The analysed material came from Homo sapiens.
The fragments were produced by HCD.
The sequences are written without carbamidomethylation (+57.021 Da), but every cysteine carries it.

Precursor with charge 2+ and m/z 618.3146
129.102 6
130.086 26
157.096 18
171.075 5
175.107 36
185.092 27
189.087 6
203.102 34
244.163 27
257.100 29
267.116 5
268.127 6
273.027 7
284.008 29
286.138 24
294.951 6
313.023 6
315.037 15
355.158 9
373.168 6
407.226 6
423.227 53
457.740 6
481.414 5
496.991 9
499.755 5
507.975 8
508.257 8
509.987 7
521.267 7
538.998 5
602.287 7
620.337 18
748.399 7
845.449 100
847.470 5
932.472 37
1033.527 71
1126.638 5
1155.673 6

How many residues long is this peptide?
Number of residues: 11.

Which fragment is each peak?
y2 (244.16) | y3 (407.23) | y4 (521.27) | y5 (620.34) | y6 (748.40) | y7 (845.45) | y7^2 (423.23) | y8 (932.47) | y9 (1033.53) | b2 (203.10) | y1-18 (129.10) | y1-17 (130.09) | y8-18^2 (457.74) | y9-18^2 (508.26) | b2-18 (185.09) | b3-18 (286.14) | b4-18 (373.17) | a2 (175.11) | internal-TS-18 (171.08) | internal-TS (189.09) | internal-PQVNY (602.29)

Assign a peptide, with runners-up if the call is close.
TTTSPQVNYPK
Estimated confidence: 0.99

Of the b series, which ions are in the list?
b2.

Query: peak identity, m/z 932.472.
The ion observed at m/z 932.472 is y8. It represents the last 8 residues (SPQVNYPK), charge 1+.

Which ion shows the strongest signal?
Ion: y7. m/z: 845.449. Corresponds to the last 7 residues (PQVNYPK), charge 1+.

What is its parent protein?
Kallikrein-13 (KLK13, Q9UKR3), residues 164 to 174.